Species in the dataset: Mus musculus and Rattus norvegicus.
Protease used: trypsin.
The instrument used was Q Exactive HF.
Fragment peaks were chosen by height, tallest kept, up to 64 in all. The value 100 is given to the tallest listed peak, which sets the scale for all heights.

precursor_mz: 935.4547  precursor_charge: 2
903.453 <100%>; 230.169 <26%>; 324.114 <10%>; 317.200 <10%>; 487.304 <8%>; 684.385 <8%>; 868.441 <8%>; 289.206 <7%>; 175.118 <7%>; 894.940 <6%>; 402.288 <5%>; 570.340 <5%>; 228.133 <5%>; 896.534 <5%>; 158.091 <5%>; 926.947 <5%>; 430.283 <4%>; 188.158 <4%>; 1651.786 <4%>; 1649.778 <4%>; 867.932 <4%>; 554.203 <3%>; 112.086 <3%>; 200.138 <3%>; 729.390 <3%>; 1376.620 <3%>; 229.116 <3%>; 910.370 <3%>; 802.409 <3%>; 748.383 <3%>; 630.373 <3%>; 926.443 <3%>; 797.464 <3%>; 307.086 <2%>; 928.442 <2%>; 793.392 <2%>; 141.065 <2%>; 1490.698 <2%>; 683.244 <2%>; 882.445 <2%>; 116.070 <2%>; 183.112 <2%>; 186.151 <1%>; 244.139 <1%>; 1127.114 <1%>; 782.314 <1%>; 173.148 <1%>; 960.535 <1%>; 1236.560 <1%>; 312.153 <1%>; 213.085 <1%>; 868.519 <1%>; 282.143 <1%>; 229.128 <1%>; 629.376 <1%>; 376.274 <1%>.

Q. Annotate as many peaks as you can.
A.
| m/z | ion |
|---|---|
| 112.086 | immonium R-NH3 |
| 158.091 | y(1)-NH3 |
| 175.118 | y(1) |
| 230.169 | tag ion |
| 289.206 | a(1) |
| 307.086 | y(2)-NH3 |
| 317.200 | b(1) |
| 324.114 | y(2) |
| 402.288 | a(2) |
| 430.283 | b(2) |
| 487.304 | b(3) |
| 554.203 | y(4) |
| 570.340 | b(4)-CH4SO |
| 683.244 | y(5) |
| 684.385 | b(5)-CH4SO |
| 748.383 | b(5) |
| 782.314 | y(6) |
| 797.464 | b(6)-CH4SO |
| 896.534 | b(7)-CH4SO |
| 903.453 | p-CH4SO 2+ |
| 910.370 | y(7) |
| 926.443 | p-H2O 2+ |
| 926.947 | p-NH3 2+ |
| 960.535 | b(7) |
| 1236.560 | y(10) |
| 1376.620 | y(12)-CH4SO |

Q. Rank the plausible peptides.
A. [+229.1629]-SLGM[+15.9949]NLVQVETEC[+45.9877]R (prob. 99%)

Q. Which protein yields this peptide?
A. Coiled-coil domain-containing protein 22 (Ccdc22, P86182, Rattus norvegicus), residues 357 to 370.

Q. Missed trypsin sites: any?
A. Count: 0.